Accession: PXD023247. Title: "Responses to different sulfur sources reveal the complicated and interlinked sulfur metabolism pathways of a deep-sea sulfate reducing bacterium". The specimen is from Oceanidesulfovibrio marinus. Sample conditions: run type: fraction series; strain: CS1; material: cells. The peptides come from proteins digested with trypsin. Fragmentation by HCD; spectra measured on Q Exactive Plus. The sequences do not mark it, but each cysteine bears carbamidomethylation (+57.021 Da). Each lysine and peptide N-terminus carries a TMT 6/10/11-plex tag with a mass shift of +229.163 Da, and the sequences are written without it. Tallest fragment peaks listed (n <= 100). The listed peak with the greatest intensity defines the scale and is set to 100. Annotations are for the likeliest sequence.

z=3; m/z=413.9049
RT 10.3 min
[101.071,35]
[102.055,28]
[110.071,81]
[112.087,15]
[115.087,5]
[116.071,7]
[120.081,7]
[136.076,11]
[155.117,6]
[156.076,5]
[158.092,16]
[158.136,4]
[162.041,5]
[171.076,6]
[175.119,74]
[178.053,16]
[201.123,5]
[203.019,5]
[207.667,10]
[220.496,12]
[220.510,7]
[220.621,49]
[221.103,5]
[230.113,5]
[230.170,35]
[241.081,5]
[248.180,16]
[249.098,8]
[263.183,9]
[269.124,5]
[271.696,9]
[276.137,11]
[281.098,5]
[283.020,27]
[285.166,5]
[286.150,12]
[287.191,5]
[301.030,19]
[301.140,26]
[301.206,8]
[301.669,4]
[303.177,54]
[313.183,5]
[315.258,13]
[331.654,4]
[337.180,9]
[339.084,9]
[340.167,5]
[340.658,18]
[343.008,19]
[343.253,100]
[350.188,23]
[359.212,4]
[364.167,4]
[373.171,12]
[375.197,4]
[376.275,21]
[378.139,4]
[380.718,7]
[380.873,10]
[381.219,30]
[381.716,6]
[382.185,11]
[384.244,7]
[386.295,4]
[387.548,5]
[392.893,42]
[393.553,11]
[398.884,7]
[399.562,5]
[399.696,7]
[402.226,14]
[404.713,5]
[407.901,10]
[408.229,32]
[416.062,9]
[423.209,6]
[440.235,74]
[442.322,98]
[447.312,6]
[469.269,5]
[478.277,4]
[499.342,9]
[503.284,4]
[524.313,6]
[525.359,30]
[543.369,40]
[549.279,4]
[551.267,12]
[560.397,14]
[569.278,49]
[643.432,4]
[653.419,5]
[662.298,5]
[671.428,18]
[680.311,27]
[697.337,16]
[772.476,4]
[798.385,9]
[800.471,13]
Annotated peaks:
175.119  y1 +R
303.177  y2 +Q
440.235  y3 +H
220.621  y3^2
569.278  y4 +E
697.337  y5 +Q
798.385  y6 +T
399.696  y6^2
343.253  b1 +L
442.322  b2 +V
543.369  b3 +T
671.428  b4 +Q
800.471  b5 +E
469.269  b6^2 +H
158.092  y1-NH3
285.166  y2-H2O
286.150  y2-NH3
423.209  y3-NH3
551.267  y4-H2O
276.137  y4-H2O^2
680.311  y5-NH3
340.167  y5-H2O^2
340.658  y5-NH3^2
525.359  b3-H2O
653.419  b4-H2O
315.258  a1
643.432  a4
772.476  a5
407.901  precursor-H2O^3
408.229  precursor-NH3^3
201.123  internal-VT
230.113  internal-TQ
101.071  Imm-Q
102.055  Imm-E
110.071  Imm-H
112.087  Imm-R-NH3
230.170  whole tag
Candidate: LVTQEHQR
Confidence: 99%
Chemical formula: C50[13C]4H91N16[15N]O16
Calculated mass: 1238.6934 Da
Bonds covered: 7 of 7
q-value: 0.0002